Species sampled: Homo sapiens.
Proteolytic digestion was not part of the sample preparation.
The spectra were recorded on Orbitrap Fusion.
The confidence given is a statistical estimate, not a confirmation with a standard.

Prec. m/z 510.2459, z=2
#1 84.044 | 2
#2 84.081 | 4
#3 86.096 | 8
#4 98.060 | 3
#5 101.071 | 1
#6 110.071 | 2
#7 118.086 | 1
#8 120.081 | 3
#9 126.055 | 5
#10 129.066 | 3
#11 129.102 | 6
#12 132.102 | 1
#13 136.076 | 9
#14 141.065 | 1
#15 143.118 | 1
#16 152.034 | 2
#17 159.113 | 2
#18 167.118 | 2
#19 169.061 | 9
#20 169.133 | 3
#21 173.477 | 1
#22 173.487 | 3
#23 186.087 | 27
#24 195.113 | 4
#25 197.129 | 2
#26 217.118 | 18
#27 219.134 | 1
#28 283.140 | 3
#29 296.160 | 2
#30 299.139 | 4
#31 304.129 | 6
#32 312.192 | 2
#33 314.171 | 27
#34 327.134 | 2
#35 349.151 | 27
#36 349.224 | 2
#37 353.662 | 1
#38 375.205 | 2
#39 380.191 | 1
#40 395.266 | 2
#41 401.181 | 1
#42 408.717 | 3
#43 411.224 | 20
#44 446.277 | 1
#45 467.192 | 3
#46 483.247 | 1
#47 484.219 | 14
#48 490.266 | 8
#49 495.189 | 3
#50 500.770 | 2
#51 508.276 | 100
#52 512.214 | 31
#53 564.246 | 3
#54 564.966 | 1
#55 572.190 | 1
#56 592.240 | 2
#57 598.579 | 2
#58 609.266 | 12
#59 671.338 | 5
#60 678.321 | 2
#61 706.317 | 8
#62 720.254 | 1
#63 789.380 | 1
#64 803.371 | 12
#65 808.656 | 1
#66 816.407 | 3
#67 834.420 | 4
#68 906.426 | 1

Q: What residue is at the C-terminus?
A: Threonine, T.

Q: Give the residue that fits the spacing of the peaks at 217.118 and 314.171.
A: The gap is 97.053, which matches proline (P), residue mass 97.053.

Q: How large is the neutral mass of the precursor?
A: Take the m/z, subtract 1.00728, multiply what remains by 2, and you get 1018.477 Da.

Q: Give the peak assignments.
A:
217.12 y2 +PT
314.17 y3 +P
411.22 y4 +P
508.28 y5 +P
671.34 y6 +Y
186.09 b2 +GQ
349.15 b3 +Y
512.21 b4 +Y
609.27 b5 +P
706.32 b6 +P
803.37 b7 +P
296.16 y3-H2O
490.27 y5-H2O
169.06 b2-NH3
495.19 b4-NH3
592.24 b5-NH3
484.22 a4
678.32 a6
167.12 int(PP-CO)
195.11 int(PP)
299.14 int(YY-CO)
327.13 int(YY)
84.04 Q-NH3 immonium
101.07 Q immonium
136.08 Y immonium

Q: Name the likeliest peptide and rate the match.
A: GQYYPPPPT
Conf.: 99%

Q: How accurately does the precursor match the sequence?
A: The calculated m/z is 510.2453, so the error is +1.2 ppm.

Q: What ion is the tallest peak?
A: It is y5 at m/z 508.276: the last 5 residues (PPPPT), charge 1+.

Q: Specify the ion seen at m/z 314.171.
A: Peak at m/z 314.171, assigned y3: the last 3 residues (PPT), charge 1+.

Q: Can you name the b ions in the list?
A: b2, b3, b4, b5, b6 and b7.